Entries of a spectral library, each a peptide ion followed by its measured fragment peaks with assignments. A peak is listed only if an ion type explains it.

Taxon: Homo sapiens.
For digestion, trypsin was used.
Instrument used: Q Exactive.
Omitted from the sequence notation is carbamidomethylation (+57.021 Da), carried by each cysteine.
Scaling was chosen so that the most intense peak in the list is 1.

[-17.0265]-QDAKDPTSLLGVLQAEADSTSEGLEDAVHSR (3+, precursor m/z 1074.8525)
199.109 : 0.033 [internal-PT]
200.139 : 0.031 [internal-AK]
242.150 : 0.055 [internal-LQ]
262.151 : 0.105 [y2]
399.211 : 0.260 [y3]
498.280 : 0.097 [y4]
541.224 : 0.560 [b5]
569.315 : 0.271 [y5]
684.343 : 0.262 [y6]
739.328 : 0.036 [b7]
813.385 : 0.318 [y7]
826.361 : 0.031 [b8]
922.432 : 0.034 [b9-NH3]
926.473 : 0.113 [y8]
939.444 : 0.226 [b9]
983.489 : 0.650 [y9]
1052.522 : 0.439 [b10]
1109.552 : 0.260 [b11]
1112.544 : 0.141 [y10]
1199.572 : 0.525 [y11]
1208.610 : 0.447 [b12]
1300.612 : 0.251 [y12]
1321.704 : 0.122 [b13]
1387.650 : 0.293 [y13]
1449.749 : 0.131 [b14]
1502.696 : 0.104 [y14]
1520.805 : 0.085 [b15]
1573.701 : 0.184 [y15]
1773.783 : 0.044 [y17]
1774.800 : 0.087 [y17 iso1]
2014.942 : 0.169 [y19]
2682.303 : 0.481 [y26]
3222.545 : 1.000 [p]
Reliability: high, 99%

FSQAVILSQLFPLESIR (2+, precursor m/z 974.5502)
171.111 : 0.021 [internal-AV]
175.118 : 0.090 [y1]
200.102 : 0.019 [internal-QA]
216.097 : 0.021 [internal-SQ]
269.122 : 0.017 [internal-SQA-H2O]
284.197 : 0.021 [internal-AVI]
287.134 : 0.098 [internal-SQA]
299.170 : 0.036 [internal-QAV]
345.156 : 0.042 [b3-H2O]
358.208 : 0.031 [y3-NH3]
363.164 : 0.081 [b3]
375.236 : 0.141 [y3]
386.202 : 0.091 [internal-SQAV]
434.202 : 0.287 [b4]
476.253 : 0.018 [internal-SQLF]
505.274 : 0.042 [a5]
515.257 : 0.017 [b5-H2O]
533.269 : 0.185 [b5]
629.333 : 0.039 [b6-NH3]
646.357 : 0.174 [b6]
714.414 : 0.849 [y6]
741.429 : 0.020 [b7-H2O]
759.436 : 0.024 [b7]
861.481 : 0.734 [y7]
1087.614 : 0.031 [b10]
1102.632 : 0.152 [y9]
1189.655 : 1.000 [y10]
1302.740 : 0.984 [y11]
1415.820 : 0.806 [y12]
1514.890 : 0.091 [y13]
Reliability: high, 99%

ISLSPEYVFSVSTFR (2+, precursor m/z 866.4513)
173.128 : 0.029 [a2]
175.119 : 0.044 [y1]
199.109 : 0.021 [internal-PE-CO]
201.123 : 0.118 [b2]
227.103 : 0.037 [internal-PE]
288.155 : 0.036 [internal-SLS]
296.196 : 0.077 [b3-H2O]
390.164 : 0.049 [internal-PEY]
489.231 : 0.021 [internal-PEYV]
510.267 : 0.045 [y4]
609.328 : 0.092 [y5]
696.363 : 0.104 [y6]
843.434 : 0.312 [y7]
942.508 : 0.119 [y8]
1105.565 : 0.097 [y9]
1331.662 : 1.000 [y11]
1418.697 : 0.148 [y12]
Reliability: high, 99%